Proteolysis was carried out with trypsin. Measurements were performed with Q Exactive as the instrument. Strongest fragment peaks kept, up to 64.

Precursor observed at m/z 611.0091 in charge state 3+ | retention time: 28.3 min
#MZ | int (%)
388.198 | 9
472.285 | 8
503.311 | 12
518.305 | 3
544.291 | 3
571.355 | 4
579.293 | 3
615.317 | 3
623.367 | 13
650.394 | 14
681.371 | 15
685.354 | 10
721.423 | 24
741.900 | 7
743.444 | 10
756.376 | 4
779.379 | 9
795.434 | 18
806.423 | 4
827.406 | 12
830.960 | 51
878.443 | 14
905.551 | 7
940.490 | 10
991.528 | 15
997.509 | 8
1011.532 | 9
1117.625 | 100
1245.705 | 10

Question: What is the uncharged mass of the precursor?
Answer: It comes to 1830.005 Da, via (m/z − 1.00728) × 3.

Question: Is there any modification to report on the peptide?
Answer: No modifications to list.

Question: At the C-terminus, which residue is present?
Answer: Lysine (K).

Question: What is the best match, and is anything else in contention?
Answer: AVATGWKPDAIAFSVLGK
P(correct): 0.99

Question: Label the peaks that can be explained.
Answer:
y5+: 503.311
y6+: 650.394
y7+: 721.423
y9+: 905.551
y11+: 1117.625
y12+: 1245.705
y12++: 623.367
y15++: 795.434
y16++: 830.960
b10+: 997.509
internal PDAIAF: 615.317

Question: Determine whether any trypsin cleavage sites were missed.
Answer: None were missed.